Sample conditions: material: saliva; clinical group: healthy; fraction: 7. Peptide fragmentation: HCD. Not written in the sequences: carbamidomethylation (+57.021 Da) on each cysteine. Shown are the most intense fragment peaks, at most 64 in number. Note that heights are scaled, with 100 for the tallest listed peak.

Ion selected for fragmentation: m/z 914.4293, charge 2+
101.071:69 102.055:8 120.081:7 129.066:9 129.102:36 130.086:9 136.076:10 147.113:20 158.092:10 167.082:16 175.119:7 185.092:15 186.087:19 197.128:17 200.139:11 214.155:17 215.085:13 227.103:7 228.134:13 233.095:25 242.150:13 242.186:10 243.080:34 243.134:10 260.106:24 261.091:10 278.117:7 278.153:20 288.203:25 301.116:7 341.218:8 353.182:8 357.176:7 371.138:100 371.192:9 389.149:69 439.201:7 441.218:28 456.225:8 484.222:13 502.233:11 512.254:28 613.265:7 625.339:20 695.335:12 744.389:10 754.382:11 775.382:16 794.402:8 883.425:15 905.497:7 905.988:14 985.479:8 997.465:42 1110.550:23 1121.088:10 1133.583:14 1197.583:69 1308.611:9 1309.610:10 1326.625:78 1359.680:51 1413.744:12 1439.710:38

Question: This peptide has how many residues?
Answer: Residue count: 15.

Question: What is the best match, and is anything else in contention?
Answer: EMQIESLNEELAYMK
Confidence: 99%

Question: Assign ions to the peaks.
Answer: b3-H2O 371.138 | y11 1326.625 | b3 389.149 | imm Q 101.071 | y10 1197.583 | y8 997.465 | y12 1439.710 | y1-H2O 129.102 | b2-H2O 243.080 | y3 441.218 | y4 512.254 | a2 233.095 | int(MQ) 260.106 | y9 1110.550 | y2 278.153 | y1 147.113 | y5 625.339 | int(QI-CO) 214.155 | y13-H2O²⁺ 775.382 | y7 883.425 | b4-H2O 484.222 | int(QI) 242.150 | int(LN) 228.134 | int(LN-CO) 200.139 | b4 502.233 | y6 754.382 | y11-NH3 1309.610 | b2 261.091 | int(IE) 243.134 | imm Y 136.076 | y11-H2O 1308.611 | int(QIE) 371.192 | y1-NH3 130.086 | a1 102.055 | int(QIE-H2O) 353.182 | int(LNE) 357.176 | b5-H2O 613.265

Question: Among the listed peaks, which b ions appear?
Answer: b2, b3 and b4.

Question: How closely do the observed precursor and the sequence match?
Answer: The calculated m/z equals 914.4288; accordingly, the error equals +0.6 ppm.